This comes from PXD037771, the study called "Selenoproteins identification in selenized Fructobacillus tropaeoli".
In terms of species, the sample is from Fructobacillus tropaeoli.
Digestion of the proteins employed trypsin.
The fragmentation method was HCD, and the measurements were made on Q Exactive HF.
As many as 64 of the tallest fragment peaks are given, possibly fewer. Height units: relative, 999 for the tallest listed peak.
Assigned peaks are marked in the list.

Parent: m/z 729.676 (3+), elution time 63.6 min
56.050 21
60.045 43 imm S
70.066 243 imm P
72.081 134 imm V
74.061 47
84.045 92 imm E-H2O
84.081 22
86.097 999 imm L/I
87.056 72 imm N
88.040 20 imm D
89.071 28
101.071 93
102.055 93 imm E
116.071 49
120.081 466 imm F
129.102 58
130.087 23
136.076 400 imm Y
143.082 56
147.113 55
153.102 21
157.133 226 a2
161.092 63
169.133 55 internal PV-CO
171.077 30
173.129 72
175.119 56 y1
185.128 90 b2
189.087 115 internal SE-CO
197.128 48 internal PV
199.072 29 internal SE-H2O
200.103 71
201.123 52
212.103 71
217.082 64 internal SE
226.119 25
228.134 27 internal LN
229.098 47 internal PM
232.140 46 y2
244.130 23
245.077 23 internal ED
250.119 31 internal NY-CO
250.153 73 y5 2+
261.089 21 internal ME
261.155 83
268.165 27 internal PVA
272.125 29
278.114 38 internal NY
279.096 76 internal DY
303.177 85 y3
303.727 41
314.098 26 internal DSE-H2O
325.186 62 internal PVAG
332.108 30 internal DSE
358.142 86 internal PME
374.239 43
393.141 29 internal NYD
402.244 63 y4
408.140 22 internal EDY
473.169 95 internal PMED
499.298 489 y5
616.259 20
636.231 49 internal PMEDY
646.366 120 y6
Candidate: ALPMEDYLNYDSEFPVAGR 0.90
Modified residues: none
Matched intensity: 81%
Cleavages seen: 7 of 18
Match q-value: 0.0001
Source protein: 23S rRNA G2445 N2-methylase RlmL (RlmL) (R53137_KAKDMLNK_00156, A0ABN9YJV1)
Location: 80-98
Organism: Fructobacillus tropaeoli
Observed mass: 2186.006 Da
Order taken from the database: A1-L2, P3-E13